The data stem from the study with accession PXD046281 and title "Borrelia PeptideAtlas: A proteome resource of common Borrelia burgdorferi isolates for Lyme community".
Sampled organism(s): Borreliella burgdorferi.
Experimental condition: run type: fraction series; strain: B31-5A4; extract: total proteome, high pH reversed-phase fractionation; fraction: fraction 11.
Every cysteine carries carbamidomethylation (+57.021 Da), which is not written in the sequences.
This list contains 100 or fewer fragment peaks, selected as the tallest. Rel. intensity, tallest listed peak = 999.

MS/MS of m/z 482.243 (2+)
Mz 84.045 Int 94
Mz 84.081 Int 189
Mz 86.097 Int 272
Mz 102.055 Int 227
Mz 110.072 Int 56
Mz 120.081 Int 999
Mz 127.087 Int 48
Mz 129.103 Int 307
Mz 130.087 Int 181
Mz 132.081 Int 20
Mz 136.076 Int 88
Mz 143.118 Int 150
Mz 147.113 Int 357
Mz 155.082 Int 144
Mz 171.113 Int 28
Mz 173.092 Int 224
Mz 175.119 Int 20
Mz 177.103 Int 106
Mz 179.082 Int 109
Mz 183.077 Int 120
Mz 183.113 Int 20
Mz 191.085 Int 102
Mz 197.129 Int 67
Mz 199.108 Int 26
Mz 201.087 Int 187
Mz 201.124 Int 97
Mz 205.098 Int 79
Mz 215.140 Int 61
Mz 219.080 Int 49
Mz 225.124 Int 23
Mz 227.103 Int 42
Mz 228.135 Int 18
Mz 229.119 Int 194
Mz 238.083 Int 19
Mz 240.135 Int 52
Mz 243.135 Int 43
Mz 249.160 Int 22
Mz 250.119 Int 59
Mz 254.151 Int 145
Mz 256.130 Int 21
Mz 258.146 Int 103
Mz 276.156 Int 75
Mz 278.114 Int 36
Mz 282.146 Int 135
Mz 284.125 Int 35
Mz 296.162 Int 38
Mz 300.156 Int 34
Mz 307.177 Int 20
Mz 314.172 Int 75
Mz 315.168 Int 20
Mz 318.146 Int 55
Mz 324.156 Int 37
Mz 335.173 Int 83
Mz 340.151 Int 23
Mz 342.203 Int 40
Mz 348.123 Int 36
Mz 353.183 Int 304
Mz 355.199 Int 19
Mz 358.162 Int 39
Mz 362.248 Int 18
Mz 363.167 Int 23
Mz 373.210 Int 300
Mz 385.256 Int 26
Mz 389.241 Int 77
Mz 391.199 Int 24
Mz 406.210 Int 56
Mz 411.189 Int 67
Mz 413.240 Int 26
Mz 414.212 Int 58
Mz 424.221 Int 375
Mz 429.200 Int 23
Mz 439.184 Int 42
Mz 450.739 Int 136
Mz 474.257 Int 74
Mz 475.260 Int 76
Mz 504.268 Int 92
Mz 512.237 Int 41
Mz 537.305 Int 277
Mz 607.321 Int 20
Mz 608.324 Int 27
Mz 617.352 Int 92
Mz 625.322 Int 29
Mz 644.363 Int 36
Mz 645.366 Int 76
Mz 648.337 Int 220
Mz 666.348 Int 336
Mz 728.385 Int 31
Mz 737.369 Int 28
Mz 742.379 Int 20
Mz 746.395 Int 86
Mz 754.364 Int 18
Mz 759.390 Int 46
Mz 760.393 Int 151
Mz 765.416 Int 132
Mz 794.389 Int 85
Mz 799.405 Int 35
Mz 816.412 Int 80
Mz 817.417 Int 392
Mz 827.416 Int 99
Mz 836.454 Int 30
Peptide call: FGN(deam)GITPEK
Est. probability: 0.99
Modifications: deamidation on N3
Calculated monoisotopic mass: 962.4709 Da
Bonds covered: 7 of 8
Neutral mass: 962.471 Da
Marked peaks: 84.045 [immonium E-18]; 84.081 [immonium K-17]; 86.097 [immonium L/I]; 102.055 [immonium E]; 120.081 [immonium F]; 129.103 [y_1-18]; 130.087 [y_1-17]; 147.113 [y_1]; 177.103 [a_2]; 205.098 [b_2]; 229.119 [y_4-17(2+)]; 258.146 [y_2-18]; 276.156 [y_2]; 314.172 [y_6-17(2+)]; 355.199 [y_3-18]; 373.210 [y_3]; 474.257 [y_4]; 644.363 [y_6]; 759.390 [y_7]; 816.412 [y_8]